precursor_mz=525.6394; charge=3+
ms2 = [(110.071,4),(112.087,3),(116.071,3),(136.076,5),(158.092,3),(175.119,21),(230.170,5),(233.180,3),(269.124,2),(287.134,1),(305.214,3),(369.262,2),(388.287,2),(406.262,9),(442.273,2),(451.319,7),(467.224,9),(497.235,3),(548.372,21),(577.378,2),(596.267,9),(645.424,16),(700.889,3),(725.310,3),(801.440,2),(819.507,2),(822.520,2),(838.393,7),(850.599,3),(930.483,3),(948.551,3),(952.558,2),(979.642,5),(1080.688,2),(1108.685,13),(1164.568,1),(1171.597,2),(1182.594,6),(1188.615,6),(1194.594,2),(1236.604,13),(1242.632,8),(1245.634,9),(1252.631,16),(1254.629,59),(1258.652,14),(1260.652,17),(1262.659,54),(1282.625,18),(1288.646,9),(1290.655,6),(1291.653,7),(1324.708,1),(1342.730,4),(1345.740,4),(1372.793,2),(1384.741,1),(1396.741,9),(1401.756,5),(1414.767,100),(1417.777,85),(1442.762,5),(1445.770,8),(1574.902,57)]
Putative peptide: (tmtpro)-K(tmtpro)LEEYER, probability 90%
Elemental formula: C58[13C]14H117N13[15N]4O21
Mass error: +0.2 ppm
Bonds covered: 5 of 6
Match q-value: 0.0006
Protein match: Ras/Rap GTPase-activating protein SynGAP (Syngap1, Q9QUH6)
Location: 1215-1221
Species: Rattus norvegicus
Residues the ladder does not order: Y5-E6
Peak labels:
ion	m/z
imm(R-17)	112.087
imm(Y)	136.076
y1-17	158.092
y1	175.119
y2-17	287.134
cleaved tag	305.214
b1(2+)	369.262
y3	467.224
y4	596.267
y5	725.310
y6	838.393
b2	850.599
b3	979.642
a4	1080.688
b4	1108.685
prec	1574.902

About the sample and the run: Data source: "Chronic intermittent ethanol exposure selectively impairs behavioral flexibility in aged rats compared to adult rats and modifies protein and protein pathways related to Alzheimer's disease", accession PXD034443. Origin (species): Rattus norvegicus. Recorded for this sample: material: hippocampus; time: aged (70 weeks old at start); tmt mix: ethanol gavage and water gavage rats; fraction: 24. Digestion: trypsin. MS/MS acquired on Q Exactive HF.